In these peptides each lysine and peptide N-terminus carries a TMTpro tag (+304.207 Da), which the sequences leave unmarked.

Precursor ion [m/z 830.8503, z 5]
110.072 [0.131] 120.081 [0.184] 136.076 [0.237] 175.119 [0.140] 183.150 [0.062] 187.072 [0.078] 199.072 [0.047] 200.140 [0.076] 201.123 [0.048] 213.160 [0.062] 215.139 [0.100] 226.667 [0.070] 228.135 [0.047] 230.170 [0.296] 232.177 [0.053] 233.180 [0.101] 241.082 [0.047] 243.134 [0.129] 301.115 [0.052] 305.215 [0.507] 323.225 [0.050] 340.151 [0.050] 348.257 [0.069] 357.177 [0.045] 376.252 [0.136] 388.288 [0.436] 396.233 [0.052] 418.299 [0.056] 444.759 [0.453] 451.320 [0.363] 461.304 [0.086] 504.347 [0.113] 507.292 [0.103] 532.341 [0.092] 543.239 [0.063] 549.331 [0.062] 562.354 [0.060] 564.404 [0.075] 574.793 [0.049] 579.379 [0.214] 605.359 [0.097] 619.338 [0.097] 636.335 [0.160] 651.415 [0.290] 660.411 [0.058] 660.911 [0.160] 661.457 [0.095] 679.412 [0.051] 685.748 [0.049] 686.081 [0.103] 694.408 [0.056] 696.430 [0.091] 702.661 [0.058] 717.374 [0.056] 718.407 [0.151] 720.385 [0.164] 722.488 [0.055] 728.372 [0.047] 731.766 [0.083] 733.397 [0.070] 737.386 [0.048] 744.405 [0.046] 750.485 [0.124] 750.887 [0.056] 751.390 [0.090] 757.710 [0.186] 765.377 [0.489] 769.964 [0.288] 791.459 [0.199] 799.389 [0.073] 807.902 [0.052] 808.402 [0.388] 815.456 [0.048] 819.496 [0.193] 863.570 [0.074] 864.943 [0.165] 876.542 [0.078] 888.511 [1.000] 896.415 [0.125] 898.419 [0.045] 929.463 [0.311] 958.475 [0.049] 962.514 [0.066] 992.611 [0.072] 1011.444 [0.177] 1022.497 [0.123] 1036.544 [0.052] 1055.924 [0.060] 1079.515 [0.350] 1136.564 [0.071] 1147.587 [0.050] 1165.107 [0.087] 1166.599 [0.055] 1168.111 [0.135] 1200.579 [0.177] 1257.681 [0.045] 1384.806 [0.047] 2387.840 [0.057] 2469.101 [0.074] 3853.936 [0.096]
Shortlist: {"AMEEMN[Deamidated]GKDLEGENIEIVFAKPPDQK": "99%"}
Modifications: deamidation on N6 | Formula: C158[13C]28H301N35[15N]8O57S2 | Monoisotopic mass: 4149.2120 Da | Mass error: +0.7 ppm | Matched intensity: 63% | Bond coverage: 22 of 25 | Observed mass: 4149.215 Da
Peak annotations:
mz,ion
120.081,immonium F
187.072,internal-EG
200.140,internal-NI-CO
213.160,internal-IV
215.139,internal-LE-CO
228.135,internal-NI
243.134,internal-LE
301.115,internal-GEN
305.215,whole tag
348.257,a1
357.177,internal-ENI
376.252,b1
396.233,y4(2+)
444.759,y5(2+)
451.320,y1
504.347,internal-AK
507.292,b2
562.354,y2-NH3
579.379,y2
605.359,internal-N[Deamidated]GK
636.335,b3
651.415,internal-FAK
660.911,y6(2+)
694.408,y3
696.430,y7(2+)
720.385,internal-N[Deamidated]GKD
737.386,a4
750.485,internal-VFAK
750.887,b8(2+)
751.390,b8(2+) iso1
765.377,b4
769.964,y8(2+)
791.459,y4
799.389,b9-H2O(2+)
808.402,b9(2+)
819.496,y9(2+)
864.943,b10(2+)
888.511,y5
896.415,b5
929.463,b11(2+)
1011.444,b6
1022.497,b13(2+)
1079.515,b14(2+)
1200.579,b16(2+)

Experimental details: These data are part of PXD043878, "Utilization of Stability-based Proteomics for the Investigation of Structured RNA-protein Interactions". Sample source (organism): Homo sapiens. Experimental condition: strain: LNCaP; material: nuclear lysate. The digest was prepared with trypsin. Instrument: Orbitrap Exploris 480, HCD.